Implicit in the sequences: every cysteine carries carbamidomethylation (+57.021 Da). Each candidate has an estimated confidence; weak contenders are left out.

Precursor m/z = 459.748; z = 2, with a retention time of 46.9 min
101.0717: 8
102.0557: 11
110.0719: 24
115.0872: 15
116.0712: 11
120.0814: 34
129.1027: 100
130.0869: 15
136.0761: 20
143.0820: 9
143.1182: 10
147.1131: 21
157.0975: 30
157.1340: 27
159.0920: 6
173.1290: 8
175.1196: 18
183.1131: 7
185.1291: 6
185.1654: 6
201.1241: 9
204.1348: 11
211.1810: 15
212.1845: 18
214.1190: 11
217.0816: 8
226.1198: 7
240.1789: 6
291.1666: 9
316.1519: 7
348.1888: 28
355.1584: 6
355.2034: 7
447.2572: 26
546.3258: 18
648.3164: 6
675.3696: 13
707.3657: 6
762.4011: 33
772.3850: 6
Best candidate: [Carbamyl]-LSEVVGSGK, confident
Modifications: carbamylation on the N-terminus; Molecular formula: C38H67N11O15; Share of listed intensity explained: 55%; Organism: Homo sapiens
What each peak is:
ion	m/z
y1	147.1131
y2	204.1348
y3	291.1666
y4	348.1888
y5	447.2572
y6	546.3258
y7	675.3696
y8	762.4011
b1	157.0975
b8	772.3850
y1-NH3	130.0869
b2-H2O	226.1198
b3-H2O	355.1584
a1	129.1027
int(SE)	217.0816
int(SEV)	316.1519
Imm-E	102.0557

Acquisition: The sample derives from Homo sapiens. The sample: material: liver tissue; method: LC-MS/MS, Q Exactive HF. Digestion of the proteins employed trypsin. Fragmentation was done with HCD.